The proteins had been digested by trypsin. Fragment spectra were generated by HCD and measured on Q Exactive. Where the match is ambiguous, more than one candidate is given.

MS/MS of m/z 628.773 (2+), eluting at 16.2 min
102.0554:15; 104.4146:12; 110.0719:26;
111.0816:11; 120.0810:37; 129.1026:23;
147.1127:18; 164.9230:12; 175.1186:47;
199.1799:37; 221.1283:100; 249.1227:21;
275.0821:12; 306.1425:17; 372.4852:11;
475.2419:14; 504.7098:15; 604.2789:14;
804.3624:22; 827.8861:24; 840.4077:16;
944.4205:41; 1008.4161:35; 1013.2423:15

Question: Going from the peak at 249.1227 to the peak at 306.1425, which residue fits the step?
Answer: The difference is 57.0198, which corresponds to glycine (G), residue mass 57.0215.

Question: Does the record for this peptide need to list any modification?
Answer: Yes. On the peptide: oxidation on M4.

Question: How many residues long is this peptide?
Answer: Residue count: 10.

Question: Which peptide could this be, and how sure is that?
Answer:
#1 TFGM(+15.99)AEEYHR (99%)

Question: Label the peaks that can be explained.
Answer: immonium E (102.0554); immonium H (110.0719); immonium F (120.0810); y1 (175.1186); a2 (221.1283); b2 (249.1227); b3 (306.1425); y3 (475.2419); y8++ (504.7098); y4 (604.2789); y6 (804.3624); y8-CH4SO (944.4205); y8 (1008.4161)